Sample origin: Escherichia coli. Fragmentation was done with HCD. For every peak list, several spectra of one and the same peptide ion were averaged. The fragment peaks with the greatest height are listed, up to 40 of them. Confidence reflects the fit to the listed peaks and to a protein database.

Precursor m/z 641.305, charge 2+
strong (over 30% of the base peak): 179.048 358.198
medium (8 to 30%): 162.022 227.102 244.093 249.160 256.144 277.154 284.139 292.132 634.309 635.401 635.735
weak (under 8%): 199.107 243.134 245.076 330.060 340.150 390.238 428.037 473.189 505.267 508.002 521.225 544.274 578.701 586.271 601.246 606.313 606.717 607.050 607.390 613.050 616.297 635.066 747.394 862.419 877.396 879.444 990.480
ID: YIIDELDQIC(+57.02)
Chance of being right: 0.99
Runners-up: none close
Mods: carbamidomethylation on C10; Formula: C56H88N12O20S; Calculated monoisotopic mass: 1280.5959 Da; Backbone bonds with an ion: 8 of 9; Taxon: Escherichia coli
Ion assignments:
179.048	y1
243.134	int. EL
244.093	int. DQ
245.076	int. DE
249.160	a2
277.154	b2
292.132	y2
390.238	b3
473.189	int. DELD
505.267	b4
606.313	a5
616.297	b5-H2O
634.309	b5
747.394	b6
862.419	b7
990.480	b8